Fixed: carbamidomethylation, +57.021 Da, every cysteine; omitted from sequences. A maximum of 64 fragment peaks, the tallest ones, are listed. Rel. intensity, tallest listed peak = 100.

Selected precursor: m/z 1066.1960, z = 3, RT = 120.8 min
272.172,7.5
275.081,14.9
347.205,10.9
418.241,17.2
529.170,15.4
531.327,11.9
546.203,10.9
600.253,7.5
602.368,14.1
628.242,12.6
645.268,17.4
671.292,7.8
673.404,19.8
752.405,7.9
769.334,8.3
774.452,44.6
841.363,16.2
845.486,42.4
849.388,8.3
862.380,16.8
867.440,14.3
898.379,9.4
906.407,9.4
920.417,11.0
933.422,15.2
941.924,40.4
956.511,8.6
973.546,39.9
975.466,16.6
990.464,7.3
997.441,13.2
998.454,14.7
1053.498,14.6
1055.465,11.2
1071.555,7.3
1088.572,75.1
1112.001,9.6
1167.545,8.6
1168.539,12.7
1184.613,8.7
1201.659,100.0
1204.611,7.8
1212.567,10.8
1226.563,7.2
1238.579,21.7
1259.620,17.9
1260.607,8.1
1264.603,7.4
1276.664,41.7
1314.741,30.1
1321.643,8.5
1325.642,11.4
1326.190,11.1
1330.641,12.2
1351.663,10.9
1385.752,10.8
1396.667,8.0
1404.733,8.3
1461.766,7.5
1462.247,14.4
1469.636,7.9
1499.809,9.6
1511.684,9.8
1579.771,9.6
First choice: NCN[Deamidated]GVVPQRGELADADNAILDQATAALATAR, medium, 75%
Annotated peaks: 1201.66 -> y12, 1088.57 -> y11, 774.45 -> y8, 845.49 -> y9, 1276.66 -> y25^2, 941.92 -> b18^2, 973.55 -> y10, 1314.74 -> y13, 673.40 -> y7, 645.27 -> b6, 418.24 -> y4, 529.17 -> b5-17, 933.42 -> b18-17^2, 275.08 -> b2, 998.45 -> b19^2, 602.37 -> y6, 628.24 -> b6-17, 531.33 -> y5, 1325.64 -> b12, 1326.19 -> y26^2, 546.20 -> b5, 347.21 -> y3, 1212.57 -> b11, 1385.75 -> y14, 1511.68 -> b14, 1499.81 -> y15, 906.41 -> b17^2, 1184.61 -> y12-17, 1167.55 -> b22-18^2, 956.51 -> y10-17, 849.39 -> b16^2, 1396.67 -> b13, 1461.77 -> y29^2, 1071.56 -> y11-17

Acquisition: Digestion protease: trypsin. The data come from Q Exactive.